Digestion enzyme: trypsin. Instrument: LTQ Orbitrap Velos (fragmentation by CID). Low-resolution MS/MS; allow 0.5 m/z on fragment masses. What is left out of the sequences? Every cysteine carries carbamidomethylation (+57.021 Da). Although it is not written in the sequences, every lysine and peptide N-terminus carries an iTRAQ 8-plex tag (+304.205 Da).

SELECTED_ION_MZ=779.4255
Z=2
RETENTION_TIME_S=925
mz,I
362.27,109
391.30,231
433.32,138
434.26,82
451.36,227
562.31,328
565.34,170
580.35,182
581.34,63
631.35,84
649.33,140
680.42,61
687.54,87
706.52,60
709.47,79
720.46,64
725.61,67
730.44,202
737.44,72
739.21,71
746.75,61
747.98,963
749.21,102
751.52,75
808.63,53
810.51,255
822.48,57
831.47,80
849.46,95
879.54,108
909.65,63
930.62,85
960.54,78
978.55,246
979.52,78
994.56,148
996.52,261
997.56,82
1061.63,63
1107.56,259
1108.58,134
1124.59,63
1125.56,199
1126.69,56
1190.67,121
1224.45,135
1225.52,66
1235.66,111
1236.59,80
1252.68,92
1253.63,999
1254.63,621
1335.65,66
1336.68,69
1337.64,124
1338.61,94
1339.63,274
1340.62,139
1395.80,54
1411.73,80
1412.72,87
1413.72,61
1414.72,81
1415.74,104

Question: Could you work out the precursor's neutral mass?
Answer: Evaluating 2 × (m/z − 1.00728) gives 1556.836 Da.

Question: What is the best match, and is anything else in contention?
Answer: {"GAESVTEEK": 0.90}

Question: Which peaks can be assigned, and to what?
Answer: {"451.36": "y1", "580.35": "y2", "709.47": "y3", "810.51": "y4", "909.65": "y5", "996.52": "y6", "1125.56": "y7", "362.27": "b1", "433.32": "b2", "562.31": "b3", "649.33": "b4", "849.46": "b6", "978.55": "b7", "1107.56": "b8", "631.35": "b4-H2O", "730.44": "b5-H2O", "831.47": "b6-H2O", "960.54": "b7-H2O", "720.46": "a5", "581.34": "y2 M+1", "997.56": "y6 M+1", "1126.69": "y7 M+1"}

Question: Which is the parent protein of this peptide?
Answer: Signal transducer and activator of transcription 5A (Stat5a, Q62771, Rattus norvegicus), residues 431 to 439 (shared; other genes: 1).

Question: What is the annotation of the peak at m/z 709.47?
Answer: The peak at m/z 709.47 belongs to y3, i.e. the last 3 residues (EEK), charge 1+.

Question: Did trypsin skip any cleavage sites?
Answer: None present.

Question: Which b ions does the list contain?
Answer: b1, b2, b3, b4, b6, b7 and b8.